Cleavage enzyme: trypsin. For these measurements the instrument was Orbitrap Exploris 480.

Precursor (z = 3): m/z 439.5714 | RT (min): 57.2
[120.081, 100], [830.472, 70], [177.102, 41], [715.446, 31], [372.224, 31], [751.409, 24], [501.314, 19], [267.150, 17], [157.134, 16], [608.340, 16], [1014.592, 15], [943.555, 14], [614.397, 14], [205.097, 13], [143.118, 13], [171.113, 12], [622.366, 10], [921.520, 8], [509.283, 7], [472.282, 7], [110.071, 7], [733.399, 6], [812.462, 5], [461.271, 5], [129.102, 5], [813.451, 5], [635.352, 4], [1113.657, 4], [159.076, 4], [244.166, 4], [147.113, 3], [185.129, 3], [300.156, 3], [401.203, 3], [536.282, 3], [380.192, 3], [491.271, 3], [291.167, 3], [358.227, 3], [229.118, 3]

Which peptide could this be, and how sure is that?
{"FFTGIEIHPGAK": "high"}

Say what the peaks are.
120.081 [Imm-F], 372.224 [y_4], 751.409 [y_7], 267.150 [a_2], 622.366 [y_6], 921.520 [y_9], 509.283 [y_5], 110.071 [Imm-H], 733.399 [y_7-H2O], 129.102 [y_1-H2O], 147.113 [y_1], 300.156 [GIE internal], 401.203 [TGIE internal], 380.192 [EIH internal]

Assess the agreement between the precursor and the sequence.
With a calculated m/z of 439.5714, the error comes to -0.1 ppm.

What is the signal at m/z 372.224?
Assignment for m/z 372.224: y_4, i.e. the last 4 residues (PGAK), charge 1+.

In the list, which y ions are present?
y1, y4, y5, y6, y7 and y9.

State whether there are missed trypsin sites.
There are none.